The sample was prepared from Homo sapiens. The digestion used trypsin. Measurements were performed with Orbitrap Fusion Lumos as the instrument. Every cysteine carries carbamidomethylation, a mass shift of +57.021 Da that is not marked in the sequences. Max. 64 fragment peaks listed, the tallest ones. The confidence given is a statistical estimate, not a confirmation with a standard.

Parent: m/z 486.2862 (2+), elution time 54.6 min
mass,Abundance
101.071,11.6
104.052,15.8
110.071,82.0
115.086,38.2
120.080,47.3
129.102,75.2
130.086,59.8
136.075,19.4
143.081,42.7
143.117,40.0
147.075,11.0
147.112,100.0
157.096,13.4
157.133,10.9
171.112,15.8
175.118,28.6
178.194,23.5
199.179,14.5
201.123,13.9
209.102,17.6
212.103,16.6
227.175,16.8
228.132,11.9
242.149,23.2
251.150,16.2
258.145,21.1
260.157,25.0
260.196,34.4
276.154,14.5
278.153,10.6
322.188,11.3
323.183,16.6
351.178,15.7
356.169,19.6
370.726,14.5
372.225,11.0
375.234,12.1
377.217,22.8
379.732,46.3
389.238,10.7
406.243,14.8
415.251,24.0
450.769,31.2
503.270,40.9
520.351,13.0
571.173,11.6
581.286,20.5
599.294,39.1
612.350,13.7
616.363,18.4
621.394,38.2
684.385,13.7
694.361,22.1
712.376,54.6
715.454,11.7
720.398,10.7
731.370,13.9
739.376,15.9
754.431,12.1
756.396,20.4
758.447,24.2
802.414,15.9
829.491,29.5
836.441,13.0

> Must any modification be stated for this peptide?
No.

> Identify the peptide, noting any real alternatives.
AAAHTFLLK
ID confidence: 99%
Competing matches: none

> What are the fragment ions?
110.071 = imm(H) | 115.086 = a2 | 120.080 = imm(F) | 129.102 = y1-H2O | 130.086 = y1-NH3 | 143.081 = b2 | 147.112 = y1 | 199.179 = int LL-CO | 209.102 = int AH | 227.175 = int LL | 260.196 = y2 | 323.183 = a4 | 351.178 = b4 | 370.726 = y6-H2O++ | 379.732 = y6++ | 406.243 = y7-H2O++ | 415.251 = y7++ | 450.769 = y8++ | 520.351 = y4 | 581.286 = b6-H2O | 599.294 = b6 | 621.394 = y5 | 684.385 = a7 | 694.361 = b7-H2O | 712.376 = b7 | 758.447 = y6 | 829.491 = y7